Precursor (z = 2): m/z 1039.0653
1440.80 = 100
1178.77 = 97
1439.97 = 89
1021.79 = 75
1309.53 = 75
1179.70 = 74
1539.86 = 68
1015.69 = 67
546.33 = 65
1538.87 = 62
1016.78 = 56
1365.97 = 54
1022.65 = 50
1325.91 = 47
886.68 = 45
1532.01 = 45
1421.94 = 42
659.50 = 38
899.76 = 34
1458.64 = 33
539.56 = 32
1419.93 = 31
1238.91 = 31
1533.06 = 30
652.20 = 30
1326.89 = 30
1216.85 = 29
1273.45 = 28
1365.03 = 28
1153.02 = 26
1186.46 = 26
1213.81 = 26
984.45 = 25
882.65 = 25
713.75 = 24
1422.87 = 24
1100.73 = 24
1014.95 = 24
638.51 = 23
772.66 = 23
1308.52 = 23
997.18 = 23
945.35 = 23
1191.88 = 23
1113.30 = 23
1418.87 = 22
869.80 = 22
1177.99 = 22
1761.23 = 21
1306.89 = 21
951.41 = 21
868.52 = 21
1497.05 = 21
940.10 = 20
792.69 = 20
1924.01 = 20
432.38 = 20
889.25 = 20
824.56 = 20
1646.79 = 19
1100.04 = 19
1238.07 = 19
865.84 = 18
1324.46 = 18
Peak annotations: y3 (432.38), y4 (546.33), y5 (659.50), y6 (772.66), y7 (886.68), y8 (1015.69), y9 (1178.77), y10 (1325.91), y11 (1439.97), y12 (1538.87), b5 (539.56), b6 (638.51), b8 (899.76), b10 (1191.88), b12 (1418.87), b13 (1532.01), b8-NH3 (882.65), y9 13C (1179.70), y10 13C (1326.89), y11 13C (1440.80), b13 13C (1533.06), y12 13C (1539.86)
Putative peptide: VLINVVNFYENLLNNYK(+8)
Estimated probability: 99%
Alternative assignments: none found
Formula: C91[13C]6H149N21[15N]2O27
Theoretical neutral mass: 2076.1135 Da
Explained intensity: 47%
Precursor neutral mass: 2076.116 Da
Residues whose order the peaks leave open: V1-V5, N15-K17

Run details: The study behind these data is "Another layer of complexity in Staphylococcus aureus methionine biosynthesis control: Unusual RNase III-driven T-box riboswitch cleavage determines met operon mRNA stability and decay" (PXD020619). Sample source (organism): Staphylococcus aureus subsp. aureus str. Newman. Digestion protease: trypsin. Low-resolution MS/MS; allow 0.5 m/z on fragment masses.